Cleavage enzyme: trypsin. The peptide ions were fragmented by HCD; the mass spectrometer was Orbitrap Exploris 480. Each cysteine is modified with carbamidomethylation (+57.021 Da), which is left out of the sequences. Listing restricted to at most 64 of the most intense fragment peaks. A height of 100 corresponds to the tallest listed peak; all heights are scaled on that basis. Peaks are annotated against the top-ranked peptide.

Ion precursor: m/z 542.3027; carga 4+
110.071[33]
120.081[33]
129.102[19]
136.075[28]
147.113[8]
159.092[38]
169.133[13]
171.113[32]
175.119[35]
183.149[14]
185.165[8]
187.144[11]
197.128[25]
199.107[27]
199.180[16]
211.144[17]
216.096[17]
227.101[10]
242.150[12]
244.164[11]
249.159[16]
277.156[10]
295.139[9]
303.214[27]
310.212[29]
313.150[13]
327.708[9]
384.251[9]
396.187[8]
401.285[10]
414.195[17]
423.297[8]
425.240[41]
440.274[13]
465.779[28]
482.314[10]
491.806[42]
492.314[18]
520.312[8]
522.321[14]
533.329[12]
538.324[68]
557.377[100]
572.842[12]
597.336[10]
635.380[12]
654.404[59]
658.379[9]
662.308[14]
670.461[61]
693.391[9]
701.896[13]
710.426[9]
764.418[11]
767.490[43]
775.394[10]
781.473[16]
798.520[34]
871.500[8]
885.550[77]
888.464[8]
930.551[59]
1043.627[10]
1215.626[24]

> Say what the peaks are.
175.12 is y1, 303.21 is y2, 440.27 is y3, 654.40 is y5, 327.71 is y5^2, 767.49 is y6, 384.25 is y6^2, 930.55 is y7, 465.78 is y7^2, 1043.63 is y8, 522.32 is y8^2, 572.84 is y9^2, 658.38 is y11^2, 701.90 is y12^2, 211.14 is b2, 310.21 is b3, 423.30 is b4, 538.32 is b5, 635.38 is b6, 764.42 is b7, 520.31 is b5-18, 183.15 is a2, 169.13 is internal-PV-28, 197.13 is internal-PV, 199.11 is internal-PE-28, 216.10 is internal-NT, 227.10 is internal-PE, 249.16 is internal-LY-28, 277.16 is internal-LY, 425.24 is internal-PVID, 110.07 is H immonium, 136.08 is Y immonium

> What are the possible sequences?
#1 LPVIDPESGNTLYILTHKR 99%

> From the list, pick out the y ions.
y1, y2, y3, y5, y6, y7, y8, y9, y11 and y12.

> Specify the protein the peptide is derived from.
5'-AMP-activated protein kinase subunit gamma-1 (Prkag1, O54950), residues 152 to 170.